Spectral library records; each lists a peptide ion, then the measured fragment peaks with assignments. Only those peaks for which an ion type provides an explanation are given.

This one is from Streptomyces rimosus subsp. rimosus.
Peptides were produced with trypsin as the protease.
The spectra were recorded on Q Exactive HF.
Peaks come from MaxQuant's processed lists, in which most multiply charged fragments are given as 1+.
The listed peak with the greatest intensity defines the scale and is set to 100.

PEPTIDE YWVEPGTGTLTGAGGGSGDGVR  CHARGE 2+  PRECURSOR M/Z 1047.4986
• 155.082;1 (internal PG)
• 159.092;2 (imm(W))
• 175.120;5 (y1)
• 201.124;2 (internal VE-CO)
• 229.120;3 (internal VE)
• 256.130;1 (internal PGT)
• 286.155;2 (internal WV)
• 313.152;1 (internal PGTG)
• 322.156;14 (a2)
• 331.209;11 (y3)
• 350.151;34 (b2)
• 415.199;3 (internal WVE)
• 449.220;10 (b3)
• 550.268;1 (a4)
• 578.263;4 (b4)
• 647.318;2 (y7)
• 704.340;2 (y8)
• 761.357;8 (y9)
• 832.394;5 (y10)
• 889.415;13 (y11)
• 990.463;13 (y12)
• 1103.548;7 (y13)
• 1204.594;2 (y14)
• 1261.620;11 (y15)
• 1419.694;6 (y17)
• 1498.730;13 (y18-H2O)
• 1516.740;100 (y18)
• 1628.764;2 (y19-NH3)
• 1645.791;10 (y19)
• 1744.853;8 (y20)
How sure: almost certain

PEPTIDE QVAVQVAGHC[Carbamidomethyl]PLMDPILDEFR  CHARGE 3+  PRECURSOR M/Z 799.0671
• 171.113;7 (internal VA)
• 175.120;20 (y1)
• 183.150;9 (internal PL-CO)
• 200.140;27 (a2)
• 201.123;5 (internal LD-CO)
• 210.123;5 (b2-H2O)
• 211.145;7 (internal PL)
• 226.118;4 (y3++)
• 227.175;4 (internal IL)
• 228.135;19 (b2)
• 229.118;6 (internal LD)
• 266.125;4 (internal AGH)
• 281.161;5 (b3-H2O)
• 282.144;5 (b3-NH3)
• 299.172;15 (b3)
• 322.188;9 (y2)
• 381.214;7 (b4-NH3)
• 398.241;5 (b4)
• 426.156;4 (internal AGHC[Carbamidomethyl])
• 451.232;10 (y3)
• 566.257;7 (y4)
• 679.341;10 (y5)
• 792.424;4 (y6)
• 872.481;4 (b9-H2O)
• 889.479;100 (y7)
• 1004.507;23 (y8)
• 1032.510;9 (b10-H2O)
• 1033.496;7 (b10-NH3)
• 1135.546;17 (y9)
• 1248.617;10 (y10)
• 1345.686;46 (y11)
• 1505.725;8 (y12)
• 2168.060;18 (y19)
How sure: almost certain

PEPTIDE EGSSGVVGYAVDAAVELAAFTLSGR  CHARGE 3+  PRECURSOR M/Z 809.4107
• 171.113;6 (internal AV)
• 175.119;15 (y1)
• 185.129;6 (internal LA)
• 187.072;6 (b2)
• 197.129;6 (internal TL-H2O)
• 201.124;12 (internal LS)
• 215.139;6 (internal TL)
• 229.119;18 (internal VE)
• 232.141;12 (y2)
• 258.109;6 (internal DAA)
• 286.140;7 (internal AVD)
• 300.154;11 (internal AVE)
• 319.172;20 (y3)
• 343.198;10 (internal SGVV)
• 357.177;9 (internal AVDA)
• 432.257;18 (y4)
• 517.224;10 (b6)
• 533.307;34 (y5)
• 598.281;9 (b7-H2O)
• 616.291;15 (b7)
• 680.374;70 (y6)
• 751.411;100 (y7)
• 822.448;89 (y8)
• 836.375;12 (b9)
• 889.403;7 (b10-H2O)
• 907.416;13 (b10)
• 935.533;42 (y9)
• 988.482;6 (b11-H2O)
• 996.529;6 (y20-NH3++)
• 1006.485;12 (b11)
• 1046.568;8 (y10-H2O)
• 1064.577;52 (y10)
• 1121.515;18 (b12)
• 1163.649;20 (y11)
• 1192.551;44 (b13)
• 1245.576;6 (b14-H2O)
• 1263.586;61 (b14)
• 1362.658;21 (b15)
• 1491.703;10 (b16)
How sure: almost certain

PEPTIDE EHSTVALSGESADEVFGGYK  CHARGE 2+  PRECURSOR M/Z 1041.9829
• 147.113;8 (y1)
• 249.099;35 (b2-H2O)
• 267.110;74 (b2)
• 336.132;20 (b3-H2O)
• 354.142;25 (b3)
• 424.220;31 (y4)
• 437.179;32 (b4-H2O)
• 455.189;12 (b4)
• 526.261;18 (a5)
• 536.248;44 (b5-H2O)
• 554.259;22 (b5)
• 571.289;51 (y5)
• 607.284;31 (b6-H2O)
• 625.296;37 (b6)
• 670.356;12 (y6)
• 720.371;14 (b7-H2O)
• 738.378;22 (b7)
• 799.401;29 (y7)
• 825.414;10 (b8)
• 914.432;16 (y8)
• 985.471;7 (y9)
• 1072.493;22 (y10)
• 1258.565;47 (y12)
• 1345.596;100 (y13)
• 1458.678;58 (y14)
• 1529.715;98 (y15)
• 1628.787;26 (y16)
• 1729.821;20 (y17)
• 1816.876;21 (y18)
How sure: almost certain